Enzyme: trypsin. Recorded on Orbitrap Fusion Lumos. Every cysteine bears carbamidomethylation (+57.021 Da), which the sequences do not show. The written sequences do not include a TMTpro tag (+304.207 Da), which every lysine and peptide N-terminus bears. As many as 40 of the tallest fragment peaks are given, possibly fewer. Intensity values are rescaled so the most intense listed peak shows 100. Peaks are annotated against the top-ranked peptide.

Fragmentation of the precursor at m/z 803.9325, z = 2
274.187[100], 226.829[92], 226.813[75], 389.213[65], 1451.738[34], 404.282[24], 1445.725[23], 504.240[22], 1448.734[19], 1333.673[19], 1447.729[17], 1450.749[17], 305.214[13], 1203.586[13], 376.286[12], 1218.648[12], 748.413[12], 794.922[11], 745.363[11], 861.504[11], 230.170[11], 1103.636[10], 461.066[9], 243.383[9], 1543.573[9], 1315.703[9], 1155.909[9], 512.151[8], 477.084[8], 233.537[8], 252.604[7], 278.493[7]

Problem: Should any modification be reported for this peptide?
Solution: Yes, namely deamidation on N9.

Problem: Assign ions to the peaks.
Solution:
ion	m/z
y_2	274.19
cleaved tag	305.21
a_1	376.29
y_3	389.21
b_1	404.28
y_4	504.24
b_5	748.41
precursor-H2O(2+)	794.92
b_6	861.50
b_8	1103.64
y_11	1203.59
b_9	1218.65
b_10	1333.67

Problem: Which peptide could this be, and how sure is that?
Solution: VGGTELIEN(deam)DVR - 0.99

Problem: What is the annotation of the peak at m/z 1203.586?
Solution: What appears at m/z 1203.586 is y_11, namely the last 11 residues (GGTELIENDVR), charge 1+.

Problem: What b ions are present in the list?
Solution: b1, b5, b6, b8, b9 and b10.

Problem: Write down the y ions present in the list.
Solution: y2, y3, y4 and y11.

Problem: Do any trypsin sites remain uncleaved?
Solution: There are none.